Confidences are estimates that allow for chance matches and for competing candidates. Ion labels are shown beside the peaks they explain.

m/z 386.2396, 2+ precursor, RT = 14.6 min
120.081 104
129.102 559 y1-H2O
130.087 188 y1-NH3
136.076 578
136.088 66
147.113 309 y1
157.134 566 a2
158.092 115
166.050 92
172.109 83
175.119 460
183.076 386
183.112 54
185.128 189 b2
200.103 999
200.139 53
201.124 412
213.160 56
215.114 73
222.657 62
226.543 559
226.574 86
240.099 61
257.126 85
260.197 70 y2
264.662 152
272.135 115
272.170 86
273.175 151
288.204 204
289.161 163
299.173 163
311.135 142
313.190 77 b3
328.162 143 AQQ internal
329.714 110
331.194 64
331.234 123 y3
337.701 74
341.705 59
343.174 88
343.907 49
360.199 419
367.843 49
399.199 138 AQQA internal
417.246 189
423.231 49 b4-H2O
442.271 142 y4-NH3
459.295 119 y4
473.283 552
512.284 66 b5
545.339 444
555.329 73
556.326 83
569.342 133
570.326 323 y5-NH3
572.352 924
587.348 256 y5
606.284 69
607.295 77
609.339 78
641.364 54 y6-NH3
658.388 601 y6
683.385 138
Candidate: LAQQALK
P(correct): 99%
Formula: C34H62N10O10
Mass error: -0.5 ppm
Matched intensity: 30%
Bond coverage: 6 of 6
Observed mass: 770.465 Da

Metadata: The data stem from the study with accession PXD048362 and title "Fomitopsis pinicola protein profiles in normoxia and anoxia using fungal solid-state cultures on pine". The sample was taken from Fomitopsis pinicola. The peptides result from digestion with trypsin. Measured on Orbitrap Exploris 480.